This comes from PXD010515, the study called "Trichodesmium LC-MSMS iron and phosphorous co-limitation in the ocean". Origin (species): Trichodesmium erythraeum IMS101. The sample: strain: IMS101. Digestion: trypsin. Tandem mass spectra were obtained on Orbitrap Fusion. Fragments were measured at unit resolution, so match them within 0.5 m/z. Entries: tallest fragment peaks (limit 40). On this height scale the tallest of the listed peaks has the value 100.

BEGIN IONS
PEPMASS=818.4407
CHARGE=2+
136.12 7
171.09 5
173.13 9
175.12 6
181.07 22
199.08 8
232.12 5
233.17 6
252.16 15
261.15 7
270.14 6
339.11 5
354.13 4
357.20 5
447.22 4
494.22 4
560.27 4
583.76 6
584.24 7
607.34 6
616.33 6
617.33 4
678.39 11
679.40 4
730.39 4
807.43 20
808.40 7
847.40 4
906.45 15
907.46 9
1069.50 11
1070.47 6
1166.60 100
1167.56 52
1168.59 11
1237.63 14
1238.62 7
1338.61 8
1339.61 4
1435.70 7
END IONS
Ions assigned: {"y1": 175.12, "y4": 494.22, "y5": 607.34, "y6": 678.39, "y7": 807.43, "y8": 906.45, "y9": 1069.50, "y10": 1166.60, "y10++": 584.24, "y11": 1237.63, "y12": 1338.61, "y13": 1435.70, "b7": 730.39, "a2": 173.13, "a3": 270.14, "imm Y": 136.12, "y6 13C": 679.40, "y7 13C": 808.40, "y8 13C": 907.46, "y9 13C": 1070.47, "y10 13C": 1167.56, "y11 13C": 1238.62, "y12 13C": 1339.61}
Matches:
#1 SLPTAPYVEALTFAR (99%)
Mods: none
Explained intensity: 73%
Bond coverage: 11 of 14
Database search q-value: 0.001
Species: Trichodesmium erythraeum
Termini: one end was not made by the enzyme